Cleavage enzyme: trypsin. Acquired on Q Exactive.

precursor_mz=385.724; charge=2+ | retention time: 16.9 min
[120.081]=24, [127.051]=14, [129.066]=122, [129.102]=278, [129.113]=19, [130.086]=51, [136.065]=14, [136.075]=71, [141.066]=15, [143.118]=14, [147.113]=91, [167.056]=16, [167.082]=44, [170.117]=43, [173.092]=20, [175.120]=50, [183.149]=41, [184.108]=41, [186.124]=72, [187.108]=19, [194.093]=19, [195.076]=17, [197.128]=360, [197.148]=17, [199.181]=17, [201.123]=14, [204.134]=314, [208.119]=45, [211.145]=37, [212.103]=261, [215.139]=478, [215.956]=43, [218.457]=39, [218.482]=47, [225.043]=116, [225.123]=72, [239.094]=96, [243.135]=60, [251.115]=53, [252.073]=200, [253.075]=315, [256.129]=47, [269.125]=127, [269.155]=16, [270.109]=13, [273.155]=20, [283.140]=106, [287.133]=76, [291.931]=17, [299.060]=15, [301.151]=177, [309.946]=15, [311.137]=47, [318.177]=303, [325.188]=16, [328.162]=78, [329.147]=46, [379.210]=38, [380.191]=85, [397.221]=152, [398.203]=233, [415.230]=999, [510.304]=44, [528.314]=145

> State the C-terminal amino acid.
K = lysine.

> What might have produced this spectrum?
EIIPNGK - 0.99

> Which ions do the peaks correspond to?
y1	147.113
y2	204.134
y3	318.177
y4	415.230
y4 2+	208.119
y5	528.314
b2	243.135
y1-H2O	129.102
y1-NH3	130.086
y2-H2O	186.124
y2-NH3	187.108
y3-NH3	301.151
y4-H2O	397.221
y4-NH3	398.203
b2-H2O	225.123
a2	215.139
IP-CO internal	183.149
PN-CO internal	184.108
IP internal	211.145
PN internal	212.103
PNG internal	269.125
IPN internal	325.188

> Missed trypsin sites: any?
Missed cleavages: none.

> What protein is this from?
UTP--glucose-1-phosphate uridylyltransferase (AA0117_g7352, A0A177DF97, Alternaria alternata), residues 360 to 366; it is shared, with other genes numbering 1.